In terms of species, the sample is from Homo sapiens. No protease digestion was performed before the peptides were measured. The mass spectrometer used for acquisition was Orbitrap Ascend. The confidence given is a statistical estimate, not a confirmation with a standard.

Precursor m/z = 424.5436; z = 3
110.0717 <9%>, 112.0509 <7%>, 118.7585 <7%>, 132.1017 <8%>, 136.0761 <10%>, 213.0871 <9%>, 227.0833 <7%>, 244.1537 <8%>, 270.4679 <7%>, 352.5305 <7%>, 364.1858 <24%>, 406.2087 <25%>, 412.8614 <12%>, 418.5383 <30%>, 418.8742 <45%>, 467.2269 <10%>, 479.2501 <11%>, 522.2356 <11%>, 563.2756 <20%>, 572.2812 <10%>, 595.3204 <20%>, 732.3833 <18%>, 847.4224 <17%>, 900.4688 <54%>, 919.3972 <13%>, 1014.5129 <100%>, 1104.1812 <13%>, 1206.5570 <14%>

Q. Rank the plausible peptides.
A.
1. QEGGPAHKREY, confident

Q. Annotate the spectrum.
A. 110.0717 is imm. H, 136.0761 is imm. Y, 418.5383 is prec-H2O^3, 418.8742 is prec-H2O^3 isotope, 467.2269 is y3, 479.2501 is y8^2, 522.2356 is b6-H2O, 563.2756 is y10-H2O^2, 572.2812 is y10^2, 595.3204 is y4, 732.3833 is y5, 900.4688 is y7, 1014.5129 is y9

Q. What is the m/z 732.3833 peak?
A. The peak at m/z 732.3833 is y5: the last 5 residues (HKREY), charge 1+.

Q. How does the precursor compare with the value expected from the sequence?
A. The calculated value is m/z 424.5424, and the resulting error is +2.8 ppm.

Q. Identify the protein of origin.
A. Interferon-inducible double-stranded RNA-dependent protein kinase activator A (PRKRA, O75569), residues 149 to 159.